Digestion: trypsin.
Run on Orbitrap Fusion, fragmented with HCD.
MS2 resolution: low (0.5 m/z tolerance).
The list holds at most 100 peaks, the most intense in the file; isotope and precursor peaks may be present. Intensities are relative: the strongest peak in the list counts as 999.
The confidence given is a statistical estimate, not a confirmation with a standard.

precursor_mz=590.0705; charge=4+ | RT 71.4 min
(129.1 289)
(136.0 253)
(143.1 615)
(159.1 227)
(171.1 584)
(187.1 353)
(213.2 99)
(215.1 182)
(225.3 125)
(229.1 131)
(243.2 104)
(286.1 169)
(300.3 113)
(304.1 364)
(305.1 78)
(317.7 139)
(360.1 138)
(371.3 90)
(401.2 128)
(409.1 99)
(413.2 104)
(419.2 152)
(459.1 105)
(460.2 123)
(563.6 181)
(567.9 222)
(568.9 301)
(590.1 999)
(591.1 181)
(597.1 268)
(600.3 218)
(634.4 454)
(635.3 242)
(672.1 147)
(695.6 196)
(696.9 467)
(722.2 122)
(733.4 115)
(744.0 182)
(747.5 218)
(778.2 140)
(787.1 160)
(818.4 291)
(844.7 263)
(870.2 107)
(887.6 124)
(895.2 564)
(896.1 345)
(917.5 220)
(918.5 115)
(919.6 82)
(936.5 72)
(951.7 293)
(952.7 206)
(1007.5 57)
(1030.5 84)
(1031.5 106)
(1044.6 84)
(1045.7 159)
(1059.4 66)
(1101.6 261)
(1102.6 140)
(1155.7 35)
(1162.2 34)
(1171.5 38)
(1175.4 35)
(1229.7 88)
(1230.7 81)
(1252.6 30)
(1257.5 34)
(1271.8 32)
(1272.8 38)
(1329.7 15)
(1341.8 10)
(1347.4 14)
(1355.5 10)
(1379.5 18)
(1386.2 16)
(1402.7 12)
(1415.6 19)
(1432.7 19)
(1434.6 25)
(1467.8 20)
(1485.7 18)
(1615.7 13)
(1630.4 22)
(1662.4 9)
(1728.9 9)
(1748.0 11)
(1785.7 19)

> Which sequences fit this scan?
VAVGELTDEDVKAIVALSKDER, probability 99%

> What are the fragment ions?
a(2)+ at 143.1 | b(2)+ at 171.1 | y(2)-H2O+ at 286.1 | y(2)+ at 304.1 | y(5)++ at 317.7 | y(3)-H2O+ at 401.2 | y(3)+ at 419.2 | y(15)+++ at 563.6 | y(16)+++ at 597.1 | y(5)+ at 634.4 | y(5)+ iso1 at 635.3 | y(19)+++ at 696.9 | y(6)+ at 747.5 | y(14)-H2O++ at 778.2 | y(14)++ at 787.1 | y(7)+ at 818.4 | y(15)++ at 844.7 | y(16)++ at 895.2 | y(8)+ at 917.5 | y(8)+ iso1 at 918.5 | y(17)++ at 951.7 | y(9)+ at 1030.5 | y(19)++ at 1044.6 | y(10)+ at 1101.6 | y(10)+ iso1 at 1102.6 | y(11)+ at 1229.7 | y(11)+ iso1 at 1230.7

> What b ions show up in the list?
b2.

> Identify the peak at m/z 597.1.
Assignment for m/z 597.1: y(16)+++, i.e. the last 16 residues (TDEDVKAIVALSKDER), charge 3+.

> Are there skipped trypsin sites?
Yes; the enzyme missed 2, after K12 and K19.